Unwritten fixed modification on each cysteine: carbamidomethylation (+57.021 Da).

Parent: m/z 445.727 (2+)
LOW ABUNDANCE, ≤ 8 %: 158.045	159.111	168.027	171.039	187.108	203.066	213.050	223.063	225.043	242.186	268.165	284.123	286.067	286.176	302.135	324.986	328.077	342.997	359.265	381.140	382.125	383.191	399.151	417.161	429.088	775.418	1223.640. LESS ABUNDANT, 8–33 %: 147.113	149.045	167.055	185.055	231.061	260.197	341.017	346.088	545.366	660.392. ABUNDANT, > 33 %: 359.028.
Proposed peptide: DN[+0.9840]DVSVLK (high, 99%)
Chemical formula: C37H63N9O16
Calculated monoisotopic mass: 889.4393 Da
Backbone bonds with an ion: 6 of 7
Protein: Acetyl-CoA carboxylase (pod-2, H2L0M0)
Taxon: Caenorhabditis elegans
Order taken from the database: V4-S5
Matched peaks:
ion	m/z
y1	147.113
a2	203.066
b2-H2O	213.050
b2	231.061
y2-H2O	242.186
y2	260.197
internal VSV-H2O	268.165
internal DVS-H2O	284.123
internal VSV	286.176
internal DVS	302.135
b3-H2O	328.077
b3	346.088
y3	359.265
internal N[+0.9840]DVS	417.161
y5	545.366
y6	660.392
y7	775.418

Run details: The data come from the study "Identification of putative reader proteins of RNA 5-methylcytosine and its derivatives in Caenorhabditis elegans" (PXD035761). The biological material was derived from Caenorhabditis elegans. The sample: material: whole worm lysate, RNA bait pulldown; time: gravid adult; medium: NGM plates with E. coli HB101. Proteins were proteolysed with trypsin. Acquisition instrument: Q Exactive. Fragments with a clear isotope pattern were recalculated as singly charged ions.